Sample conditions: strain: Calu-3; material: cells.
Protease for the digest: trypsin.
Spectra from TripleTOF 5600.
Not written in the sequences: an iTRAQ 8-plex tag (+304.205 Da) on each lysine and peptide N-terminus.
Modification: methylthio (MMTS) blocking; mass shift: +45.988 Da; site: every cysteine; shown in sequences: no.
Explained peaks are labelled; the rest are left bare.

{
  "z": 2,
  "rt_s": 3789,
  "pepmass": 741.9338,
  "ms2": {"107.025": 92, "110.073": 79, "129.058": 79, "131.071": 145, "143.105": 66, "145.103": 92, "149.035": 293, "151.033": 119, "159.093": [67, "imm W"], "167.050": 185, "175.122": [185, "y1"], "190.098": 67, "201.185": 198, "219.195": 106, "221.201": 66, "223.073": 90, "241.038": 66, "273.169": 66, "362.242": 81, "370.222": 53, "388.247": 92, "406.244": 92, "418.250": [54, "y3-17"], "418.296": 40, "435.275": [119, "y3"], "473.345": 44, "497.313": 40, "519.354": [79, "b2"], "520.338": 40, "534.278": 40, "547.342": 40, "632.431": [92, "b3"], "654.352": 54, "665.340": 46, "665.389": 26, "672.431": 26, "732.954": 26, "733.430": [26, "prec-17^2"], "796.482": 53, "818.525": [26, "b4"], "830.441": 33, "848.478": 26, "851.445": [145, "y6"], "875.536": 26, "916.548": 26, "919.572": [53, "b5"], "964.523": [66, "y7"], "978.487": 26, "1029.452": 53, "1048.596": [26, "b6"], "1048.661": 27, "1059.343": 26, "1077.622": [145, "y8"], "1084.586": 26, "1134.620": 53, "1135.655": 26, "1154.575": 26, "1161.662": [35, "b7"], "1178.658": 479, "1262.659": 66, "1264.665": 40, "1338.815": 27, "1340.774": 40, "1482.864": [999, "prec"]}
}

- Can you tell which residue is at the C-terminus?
  R = arginine.

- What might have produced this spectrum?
  TLLWTELFR
Chance of being right: 0.99

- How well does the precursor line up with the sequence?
  Calculation gives m/z 741.9347, hence an error of -1.3 ppm.

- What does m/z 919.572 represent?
  m/z 919.572 is assigned as b5, that is, the first 5 residues (TLLWT), charge 1+.